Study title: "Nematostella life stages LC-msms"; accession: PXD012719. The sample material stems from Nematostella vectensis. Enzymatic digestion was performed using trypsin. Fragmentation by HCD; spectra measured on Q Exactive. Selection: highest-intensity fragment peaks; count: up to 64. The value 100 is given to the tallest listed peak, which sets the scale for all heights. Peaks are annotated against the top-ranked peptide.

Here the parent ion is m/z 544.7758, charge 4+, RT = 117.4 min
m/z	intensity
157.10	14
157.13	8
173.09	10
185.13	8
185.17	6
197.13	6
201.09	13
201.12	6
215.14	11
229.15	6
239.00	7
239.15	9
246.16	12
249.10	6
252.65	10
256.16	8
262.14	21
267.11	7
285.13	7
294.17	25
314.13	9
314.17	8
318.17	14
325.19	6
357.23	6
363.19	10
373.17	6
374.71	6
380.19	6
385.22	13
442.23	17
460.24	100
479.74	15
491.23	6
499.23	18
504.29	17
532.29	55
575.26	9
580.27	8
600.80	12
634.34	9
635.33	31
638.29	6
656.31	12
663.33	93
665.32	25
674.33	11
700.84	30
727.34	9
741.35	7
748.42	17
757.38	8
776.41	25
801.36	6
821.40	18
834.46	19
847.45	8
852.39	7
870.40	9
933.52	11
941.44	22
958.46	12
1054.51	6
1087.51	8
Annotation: {"y2": 262.14, "y3": 363.19, "y4": 460.24, "y5": 575.26, "y6": 674.33, "y7": 821.40, "y8": 958.46, "y8++": 479.74, "y9": 1087.51, "y10++": 600.80, "y11++": 665.32, "y12++": 700.84, "y13++": 757.38, "b3": 385.22, "b4": 532.29, "b5": 663.33, "b6": 776.41, "b7": 847.45, "y3-H2O++": 173.09, "y4-H2O": 442.23, "y8-NH3": 941.44, "b2-NH3": 239.15, "b6-NH3++": 380.19, "a3": 357.23, "a4": 504.29, "a5": 635.33, "a6": 748.42, "int. LA-CO": 157.13, "int. LA": 185.13, "int. AE": 201.09, "int. EH-H2O": 249.10, "int. EH": 267.11, "int. HF": 285.13, "int. DPT": 314.13, "int. LAE": 314.17, "int. HFVD": 499.23}
Interpretation: VREFMLAEIEHFVDPTDK (confidence 0.99)
PTMs: none
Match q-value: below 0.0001
Source protein: Glycine--tRNA ligase (NEMVEDRAFT_v1g162025, A7RRU7)
Measured neutral mass: 2175.074 Da
Residues the ladder does not order: V1-E3, D17-K18